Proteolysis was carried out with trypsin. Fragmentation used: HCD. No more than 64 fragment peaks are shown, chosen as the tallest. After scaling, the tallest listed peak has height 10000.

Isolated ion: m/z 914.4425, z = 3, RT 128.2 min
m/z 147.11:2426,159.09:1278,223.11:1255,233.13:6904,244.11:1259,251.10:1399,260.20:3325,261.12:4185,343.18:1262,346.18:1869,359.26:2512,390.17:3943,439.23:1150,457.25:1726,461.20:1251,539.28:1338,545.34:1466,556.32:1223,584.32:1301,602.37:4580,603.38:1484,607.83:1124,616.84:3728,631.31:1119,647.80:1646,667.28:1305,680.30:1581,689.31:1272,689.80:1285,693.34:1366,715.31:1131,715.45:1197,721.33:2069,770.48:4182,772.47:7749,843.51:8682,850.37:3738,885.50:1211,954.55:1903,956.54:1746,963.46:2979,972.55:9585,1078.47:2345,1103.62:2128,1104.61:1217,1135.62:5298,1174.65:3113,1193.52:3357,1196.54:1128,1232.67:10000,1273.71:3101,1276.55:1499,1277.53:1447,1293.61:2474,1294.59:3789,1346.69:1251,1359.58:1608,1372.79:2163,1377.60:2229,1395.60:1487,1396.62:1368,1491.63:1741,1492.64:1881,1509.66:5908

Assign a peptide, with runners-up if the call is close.
YSLYGHEIDDTTNPYEAGLGWVIK
Chance of being right: 0.99

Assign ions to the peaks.
147.11,y1
159.09,W immonium
223.11,a2
233.13,PY-CO internal
244.11,GW internal
251.10,b2
260.20,y2
261.12,PY internal
343.18,GWV internal
346.18,b3-H2O
359.26,y3
390.17,PYE internal
461.20,PYEA internal
545.34,y4
602.37,y5
607.83,y11-H2O++
616.84,y11++
631.31,PYEAGL internal
693.34,a6
715.45,y6
721.33,b6
772.47,y7
843.51,y8
850.37,b7
954.55,y9-H2O
963.46,b8
972.55,y9
1078.47,b9
1135.62,y10
1193.52,b10
1232.67,y11
1276.55,b11-H2O
1377.60,b12-H2O
1395.60,b12
1491.63,b13-H2O
1492.64,b13-H2O iso1
1509.66,b13

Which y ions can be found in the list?
y1, y2, y3, y4, y5, y6, y7, y8, y9, y10 and y11.

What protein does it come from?
Aminomethyltransferase (gcvT, Q6MQ03, Bdellovibrio bacteriovorus), residues 235 to 258.

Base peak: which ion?
The annotation at m/z 1232.67 is y11, which stands for the last 11 residues (PYEAGLGWVIK), charge 1+.

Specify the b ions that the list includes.
b2, b6, b7, b8, b9, b10, b12 and b13.